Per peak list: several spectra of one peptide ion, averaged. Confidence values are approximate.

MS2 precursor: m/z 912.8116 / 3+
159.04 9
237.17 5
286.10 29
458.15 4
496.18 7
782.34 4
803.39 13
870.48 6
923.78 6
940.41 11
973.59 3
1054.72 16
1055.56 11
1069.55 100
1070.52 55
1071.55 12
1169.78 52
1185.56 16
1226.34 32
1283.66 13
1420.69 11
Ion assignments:
458.15  y9²⁺
1069.55  y11 +PG
1283.66  y13 +VD
1420.69  y14 +H
1054.72  y21²⁺
1169.78  y23²⁺ +DD
1226.34  y24²⁺ +L
286.10  b3 +EGV
496.18  b5-H2O
159.04  a2
1185.56  b12-H2O or b24-H2O²⁺
1070.52  y11+i
Match: EGVLDDVSAIFGLHVDPGLPVGTVSSR
Certainty: 90%
Other candidates: -
Intensity explained: 83%

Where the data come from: The sample material stems from Zea mays. The method of fragmentation was HCD. Low-resolution MS/MS; allow 0.5 m/z on fragment masses.